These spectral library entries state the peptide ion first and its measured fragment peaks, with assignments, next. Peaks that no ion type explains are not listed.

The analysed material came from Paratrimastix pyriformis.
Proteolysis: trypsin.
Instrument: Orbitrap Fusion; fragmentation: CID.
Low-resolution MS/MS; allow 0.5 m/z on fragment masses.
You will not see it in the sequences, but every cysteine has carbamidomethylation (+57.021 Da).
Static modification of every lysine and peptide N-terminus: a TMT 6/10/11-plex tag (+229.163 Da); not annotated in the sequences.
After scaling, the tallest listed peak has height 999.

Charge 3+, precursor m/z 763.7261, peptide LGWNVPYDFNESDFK
<peaks>
376.26[375] = y(1)
377.22[81] = y(1) M+1
523.33[304] = y(2)
524.34[57] = y(2) M+1
615.76[38] = y(8)^2
638.26[233] = y(3)
700.32[114] = b(4)
701.40[60] = b(4) M+1
707.44[40] = y(4)-H2O
725.40[304] = y(4)
726.39[129] = y(4) M+1
737.01[177] = y(10)-H2O^2
746.13[826] = y(10)^2
782.67[140] = b(11)^2
799.44[999] = b(5)
800.54[496] = b(5) M+1
826.71[85] = b(12)^2
854.25[96] = y(5)
855.39[61] = y(5) M+1
957.83[155] = b(14)^2
968.34[187] = y(6)
1059.62[94] = b(7)
1115.66[50] = y(7)
1174.62[56] = b(8)
1321.69[41] = b(9)
1322.74[38] = b(9) M+1
</peaks>
Conf.: 99%

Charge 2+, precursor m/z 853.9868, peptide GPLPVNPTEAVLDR
<peaks>
259.23[26] = a(1)
287.24[139] = b(1)
384.30[57] = b(2)
386.24[28] = y(3)-NH3
403.24[37] = y(3)
469.31[397] = a(3)
497.32[514] = b(3)
498.27[64] = b(3) M+1
573.31[306] = y(5)
594.33[53] = b(4)
605.83[33] = y(11)^2
665.40[157] = a(5)
693.50[296] = b(5)
807.63[756] = b(6)
845.13[204] = parent-H2O^2
900.52[362] = y(8)
997.50[78] = y(9)-NH3
1005.62[47] = b(8)
1014.58[331] = y(9)
1106.61[28] = a(9)
1113.61[62] = y(10)
1134.67[275] = b(9)
1135.71[45] = b(9) M+1
1205.77[109] = b(10)
1210.72[999] = y(11)
1211.75[135] = y(11) M+1
1304.83[127] = b(11)
1323.86[49] = y(12)
1417.92[51] = b(12)
1420.90[318] = y(13)
1421.93[29] = y(13) M+1
1532.91[582] = b(13)
1533.84[103] = b(13) M+1
</peaks>
Conf.: 99%